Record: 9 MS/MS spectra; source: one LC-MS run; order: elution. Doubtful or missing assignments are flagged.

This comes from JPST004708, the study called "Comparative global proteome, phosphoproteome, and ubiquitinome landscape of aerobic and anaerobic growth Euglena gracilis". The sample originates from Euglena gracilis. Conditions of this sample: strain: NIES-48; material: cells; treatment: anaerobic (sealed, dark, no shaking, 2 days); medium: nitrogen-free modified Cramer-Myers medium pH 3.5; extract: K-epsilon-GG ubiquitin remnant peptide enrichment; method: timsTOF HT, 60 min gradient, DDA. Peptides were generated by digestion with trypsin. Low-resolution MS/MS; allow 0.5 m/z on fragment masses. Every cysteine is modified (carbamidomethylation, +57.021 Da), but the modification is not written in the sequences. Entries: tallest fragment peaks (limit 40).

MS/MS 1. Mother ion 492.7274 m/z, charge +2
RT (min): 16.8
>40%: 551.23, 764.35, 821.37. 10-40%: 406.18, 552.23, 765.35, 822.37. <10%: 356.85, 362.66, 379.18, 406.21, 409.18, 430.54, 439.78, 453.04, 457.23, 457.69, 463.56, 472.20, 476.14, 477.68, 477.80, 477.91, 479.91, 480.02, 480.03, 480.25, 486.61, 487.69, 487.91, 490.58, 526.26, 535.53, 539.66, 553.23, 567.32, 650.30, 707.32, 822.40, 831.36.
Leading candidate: YGGGVGDFGR
Probability: 0.99
Ion assignments: 821.37 y9; 551.23 y5; 764.35 y8; 765.35 y8 isotope; 822.37 y9 isotope; 552.23 y5 isotope; 406.18 a5; 650.30 y6; 707.32 y7; 379.18 y3

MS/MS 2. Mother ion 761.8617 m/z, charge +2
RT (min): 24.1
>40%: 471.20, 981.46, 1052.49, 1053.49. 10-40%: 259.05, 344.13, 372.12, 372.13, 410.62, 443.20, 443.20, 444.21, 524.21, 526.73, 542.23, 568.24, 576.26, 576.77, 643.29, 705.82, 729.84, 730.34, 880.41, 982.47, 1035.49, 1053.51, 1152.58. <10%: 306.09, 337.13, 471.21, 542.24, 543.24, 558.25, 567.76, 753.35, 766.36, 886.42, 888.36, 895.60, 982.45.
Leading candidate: (pyro)-QM(ox)IVATNK(gg)FDDK
Probability: 0.98
Ion assignments: 1052.49 y8; 981.46 y7; 471.20 b4; 1053.49 y8 isotope; 524.21 y4; 344.13 a3; 372.13 b3; 443.20 a4; 643.29 b6; 576.26 y9²⁺; 526.73 y8²⁺; 259.05 b2; 542.23 b5; 880.41 y6; 1035.49 y8-NH3; 766.36 y5

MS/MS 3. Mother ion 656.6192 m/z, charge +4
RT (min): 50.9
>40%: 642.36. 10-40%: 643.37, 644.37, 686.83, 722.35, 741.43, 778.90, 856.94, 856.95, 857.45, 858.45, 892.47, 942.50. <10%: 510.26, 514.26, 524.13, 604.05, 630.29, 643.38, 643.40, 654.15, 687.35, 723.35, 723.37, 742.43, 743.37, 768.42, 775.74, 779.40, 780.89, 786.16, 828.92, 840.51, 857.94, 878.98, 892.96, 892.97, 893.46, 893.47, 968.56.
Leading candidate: VSEVYHGRLAM(ox)LAIVGAVVPDILGK
Probability: 0.90
Ion assignments: 642.36 y6; 892.47 b17²⁺; 741.43 y7; 857.45 b16²⁺; 643.37 y6 isotope; 722.35 b13²⁺; 778.90 b14²⁺; 942.50 b18²⁺; 686.83 b12²⁺; 840.51 y8; 742.43 y7 isotope; 968.56 y10

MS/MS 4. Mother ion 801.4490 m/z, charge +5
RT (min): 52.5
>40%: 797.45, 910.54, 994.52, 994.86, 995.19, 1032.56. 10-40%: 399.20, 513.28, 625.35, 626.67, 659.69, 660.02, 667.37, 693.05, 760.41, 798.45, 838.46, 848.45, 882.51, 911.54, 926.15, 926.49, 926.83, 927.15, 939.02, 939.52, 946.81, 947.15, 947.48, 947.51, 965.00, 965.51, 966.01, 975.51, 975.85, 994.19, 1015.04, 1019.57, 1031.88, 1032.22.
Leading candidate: NGRLALTALLGFEVQRHVVGGSPLANLAEHLQQPLQR
Probability: 0.90
Ion assignments: 994.52 y27³⁺; 910.54 b9; 797.45 b8; 1032.22 y28³⁺; 965.51 y18²⁺; 798.45 b8 isotope; 939.02 b17²⁺; 659.69 b18³⁺; 882.51 y7; 975.51 y26³⁺; 911.54 b9 isotope; 926.49 y25³⁺; 513.28 y4; 1015.04 y19²⁺; 399.20 b8²⁺ or y3-NH3; 1019.57 y8; 625.35 b6

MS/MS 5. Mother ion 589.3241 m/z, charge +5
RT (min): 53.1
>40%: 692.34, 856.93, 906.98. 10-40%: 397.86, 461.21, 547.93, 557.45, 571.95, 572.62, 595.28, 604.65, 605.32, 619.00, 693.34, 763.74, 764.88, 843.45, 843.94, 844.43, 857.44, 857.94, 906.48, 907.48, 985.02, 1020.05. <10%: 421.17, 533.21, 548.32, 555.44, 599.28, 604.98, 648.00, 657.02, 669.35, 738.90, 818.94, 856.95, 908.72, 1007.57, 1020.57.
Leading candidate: MRIAEVYHGRLAMLAVVGALVPDYLGK
Probability: 0.90
Ion assignments: 692.34 y6; 856.93 b15²⁺; 906.98 b16²⁺; 693.34 y6 isotope; 1020.05 b19²⁺; 985.02 b18²⁺; 595.28 y5

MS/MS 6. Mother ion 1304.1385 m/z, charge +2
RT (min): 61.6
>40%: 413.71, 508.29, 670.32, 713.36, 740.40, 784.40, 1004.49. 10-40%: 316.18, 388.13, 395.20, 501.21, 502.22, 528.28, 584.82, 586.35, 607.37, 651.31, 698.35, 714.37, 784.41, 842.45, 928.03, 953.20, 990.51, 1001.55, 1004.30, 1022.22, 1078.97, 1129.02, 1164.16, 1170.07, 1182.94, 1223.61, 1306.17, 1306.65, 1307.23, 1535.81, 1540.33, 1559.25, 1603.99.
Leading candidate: TGNDLIVAGYCMYGAATELVITFK
Probability: 0.90
Ion assignments: 713.36 b7; 1004.49 b10; 784.40 b8; 508.29 y4; 714.37 b7 isotope; 388.13 b4; 395.20 y3; 607.37 y5; 501.21 b5

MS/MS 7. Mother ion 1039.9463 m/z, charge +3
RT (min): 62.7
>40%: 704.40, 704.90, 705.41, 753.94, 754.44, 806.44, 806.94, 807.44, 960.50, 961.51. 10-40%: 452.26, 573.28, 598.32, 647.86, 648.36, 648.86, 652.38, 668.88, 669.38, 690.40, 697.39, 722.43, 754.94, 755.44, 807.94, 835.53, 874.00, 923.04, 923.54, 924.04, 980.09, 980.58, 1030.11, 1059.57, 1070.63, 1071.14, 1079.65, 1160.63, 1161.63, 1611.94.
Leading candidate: VIPNKLLGVLSMAAVPAGLITVPFIENVNK
Probability: 0.90
Ion assignments: 753.94 b15²⁺; 806.44 y15²⁺; 704.40 b14²⁺; 960.50 y8; 961.51 y8 isotope; 668.88 b13²⁺; 1160.63 y10; 1611.94 y15; 923.54 b19²⁺; 980.09 b20²⁺; 1059.57 y9; 1079.65 b22²⁺; 1161.63 y10 isotope; 1070.63 b22-H2O²⁺; 648.36 b6-NH3; 722.43 y13²⁺; 1030.11 b21²⁺; 835.53 b8

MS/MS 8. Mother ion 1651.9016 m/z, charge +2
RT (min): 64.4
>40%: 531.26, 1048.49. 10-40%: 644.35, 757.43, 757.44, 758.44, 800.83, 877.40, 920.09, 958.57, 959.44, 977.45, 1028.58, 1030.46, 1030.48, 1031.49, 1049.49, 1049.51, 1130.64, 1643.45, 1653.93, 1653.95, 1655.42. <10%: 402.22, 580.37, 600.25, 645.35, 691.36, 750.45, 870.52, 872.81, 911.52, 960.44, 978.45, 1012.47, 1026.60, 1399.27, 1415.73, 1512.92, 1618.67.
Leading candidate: YFTTYLSTAPVVAVLWFTLTASLLIEINR
Probability: 0.90
Ion assignments: 531.26 y4; 1048.49 b9; 1030.48 b9-H2O; 1049.49 b9 isotope; 757.44 y6; 644.35 y5; 977.45 b8; 1031.49 b9-H2O isotope; 758.44 y6 isotope; 959.44 b8-H2O; 1028.58 y9; 978.45 b8 isotope; 870.52 y7; 402.22 y3; 645.35 y5 isotope

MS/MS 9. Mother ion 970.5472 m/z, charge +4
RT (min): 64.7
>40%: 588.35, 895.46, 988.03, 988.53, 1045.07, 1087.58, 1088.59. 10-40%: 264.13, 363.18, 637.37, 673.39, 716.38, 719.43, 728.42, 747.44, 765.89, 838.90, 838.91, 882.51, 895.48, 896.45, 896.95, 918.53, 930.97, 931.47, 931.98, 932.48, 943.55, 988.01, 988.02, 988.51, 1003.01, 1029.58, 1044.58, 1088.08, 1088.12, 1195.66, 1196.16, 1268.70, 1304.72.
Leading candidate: TLFLISAITSLLAFTLSLIAIFVPWSWKDTAVGQR
Probability: 0.60
Ion assignments: 1087.58 y19²⁺; 895.46 y15²⁺; 988.03 y17²⁺; 588.35 b5; 765.89 y13²⁺; 838.90 y14²⁺; 728.42 b7-H2O or y7-H2O; 1029.58 b10-H2O; 930.97 y16²⁺; 637.37 b12²⁺; 896.95 b17²⁺